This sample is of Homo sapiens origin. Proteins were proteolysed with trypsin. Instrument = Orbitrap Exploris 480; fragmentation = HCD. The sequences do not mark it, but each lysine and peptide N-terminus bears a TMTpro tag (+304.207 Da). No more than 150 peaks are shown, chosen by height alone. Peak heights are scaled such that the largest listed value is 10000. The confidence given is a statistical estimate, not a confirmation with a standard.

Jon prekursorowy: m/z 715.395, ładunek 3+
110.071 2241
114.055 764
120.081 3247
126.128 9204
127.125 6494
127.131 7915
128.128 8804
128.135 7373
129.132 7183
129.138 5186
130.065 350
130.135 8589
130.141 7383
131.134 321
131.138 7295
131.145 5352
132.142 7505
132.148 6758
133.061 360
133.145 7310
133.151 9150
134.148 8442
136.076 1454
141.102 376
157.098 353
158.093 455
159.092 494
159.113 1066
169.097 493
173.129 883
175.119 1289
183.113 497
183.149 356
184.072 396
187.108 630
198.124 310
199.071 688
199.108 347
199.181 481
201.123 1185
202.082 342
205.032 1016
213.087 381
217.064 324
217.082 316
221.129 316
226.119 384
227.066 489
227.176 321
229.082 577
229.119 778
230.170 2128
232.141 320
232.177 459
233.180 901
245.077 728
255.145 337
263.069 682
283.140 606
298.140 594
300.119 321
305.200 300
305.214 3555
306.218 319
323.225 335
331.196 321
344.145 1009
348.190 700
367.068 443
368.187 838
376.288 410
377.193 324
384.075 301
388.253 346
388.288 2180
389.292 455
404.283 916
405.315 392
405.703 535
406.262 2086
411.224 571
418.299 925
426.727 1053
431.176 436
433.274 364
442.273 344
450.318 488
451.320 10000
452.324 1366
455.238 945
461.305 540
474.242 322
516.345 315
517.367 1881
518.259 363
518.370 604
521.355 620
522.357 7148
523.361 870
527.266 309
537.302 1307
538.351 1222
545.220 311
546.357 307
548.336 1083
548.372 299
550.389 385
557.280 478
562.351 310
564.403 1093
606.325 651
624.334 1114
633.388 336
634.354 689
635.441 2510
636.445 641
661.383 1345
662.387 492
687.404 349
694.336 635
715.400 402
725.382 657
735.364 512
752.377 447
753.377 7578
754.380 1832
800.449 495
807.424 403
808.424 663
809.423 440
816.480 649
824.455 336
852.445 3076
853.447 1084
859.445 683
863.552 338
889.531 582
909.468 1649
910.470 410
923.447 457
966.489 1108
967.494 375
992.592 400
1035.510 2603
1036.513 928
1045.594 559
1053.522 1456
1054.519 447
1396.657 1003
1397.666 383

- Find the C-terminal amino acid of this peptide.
  It is lysine (K).

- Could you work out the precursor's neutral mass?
  2143.163 Da [(m/z − 1.00728) × 3].

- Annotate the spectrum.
  451.320 = y1+ +K, 522.357 = y2+ +A, 635.441 = y3+ +I, 863.552 = y5+ +DL, 992.592 = y6+ +E, 406.262 = b1+ +T, 537.302 = b2+ +M, 624.334 = b3+ +S, 753.377 = b4+ +E, 852.445 = b5+ +V, 909.468 = b6+ +G, 966.489 = b7+ +G, 1053.522 = b8+ +S, 1396.657 = b11+ +VED, 687.404 = y11-H2O++, 606.325 = b3-H2O+, 735.364 = b4-H2O+, 1035.510 = b8-H2O+, 725.382 = a4+, 824.455 = a5+, 715.400 = parent+++, 157.098 = int VG, 159.113 = int SV-CO, 169.097 = int SV-H2O, 184.072 = int GGS-H2O, 187.108 = int SV, 199.071 = int SE-H2O, 199.181 = int LI-CO, 201.123 = int EV-CO, 202.082 = int GGS, 217.082 = int SE, 227.066 = int ED-H2O, 227.176 = int LI, 229.119 = int EV, 245.077 = int ED, 344.145 = int VED, 431.176 = int SVED, 305.214 = cleaved tag, 126.128 = tag reporter, 127.125 = tag reporter, 127.131 = tag reporter, 128.128 = tag reporter, 128.135 = tag reporter, 129.132 = tag reporter, 129.138 = tag reporter, 130.135 = tag reporter, 130.141 = tag reporter, 131.134 = tag reporter, 131.138 = tag reporter, 131.145 = tag reporter, 132.142 = tag reporter, 132.148 = tag reporter, 133.145 = tag reporter, 133.151 = tag reporter, 134.148 = tag reporter, 306.218 = cleaved tag 13C, 452.324 = y1+ 13C, 523.361 = y2+ 13C, 636.445 = y3+ 13C, 754.380 = b4+ 13C, 853.447 = b5+ 13C, 910.470 = b6+ 13C, 967.494 = b7+ 13C, 1036.513 = b8-H2O+ 13C, 1054.519 = b8+ 13C, 1397.666 = b11+ 13C

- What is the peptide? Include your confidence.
  TMSEVGGSVEDLIAK
Estimated probability: 0.99

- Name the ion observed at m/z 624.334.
  That peak, m/z 624.334, is b3+: the first 3 residues (TMS), charge 1+.